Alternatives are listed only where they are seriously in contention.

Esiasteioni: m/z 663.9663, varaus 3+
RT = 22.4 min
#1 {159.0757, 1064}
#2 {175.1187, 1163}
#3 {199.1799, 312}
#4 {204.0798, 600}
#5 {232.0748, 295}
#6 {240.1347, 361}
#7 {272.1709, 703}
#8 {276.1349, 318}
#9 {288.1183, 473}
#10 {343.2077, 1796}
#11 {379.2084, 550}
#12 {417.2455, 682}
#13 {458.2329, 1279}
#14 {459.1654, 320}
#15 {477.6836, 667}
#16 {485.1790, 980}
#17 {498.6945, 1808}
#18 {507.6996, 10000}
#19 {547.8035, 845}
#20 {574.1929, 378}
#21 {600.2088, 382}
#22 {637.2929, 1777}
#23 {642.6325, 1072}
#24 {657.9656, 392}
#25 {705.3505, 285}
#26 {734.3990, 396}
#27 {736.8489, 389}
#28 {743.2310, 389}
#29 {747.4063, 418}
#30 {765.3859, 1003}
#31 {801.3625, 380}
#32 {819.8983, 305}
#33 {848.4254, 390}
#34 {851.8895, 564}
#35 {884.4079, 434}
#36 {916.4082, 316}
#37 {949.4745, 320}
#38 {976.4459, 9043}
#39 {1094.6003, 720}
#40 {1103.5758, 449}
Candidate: SAETEKEM(ox)ATMKEEFGR - 0.60; SAETEKEMATM(ox)KEEFGR - 0.40
Same sequence; the site is what is uncertain.
Protein match: Myosin-7 (Myh7, Q91Z83); Position in protein: 842-858; Protein's organism: Mus musculus
Ion assignments (best match): 175.1187 = y1, 379.2084 = y3, 637.2929 = y5, 765.3859 = y6, 736.8489 = y12++, 801.3625 = y13++, 851.8895 = y14++, 916.4082 = y15++, 159.0757 = b2, 288.1183 = b3, 884.4079 = y15-CH4SO++, 642.6325 = precursor-CH4SO+++, 657.9656 = precursor-H2O+++

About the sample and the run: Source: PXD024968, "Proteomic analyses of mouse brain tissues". Species: Mus musculus. Proteins were cut into peptides with trypsin. Spectra were acquired by HCD fragmentation; the instrument was Q Exactive HF.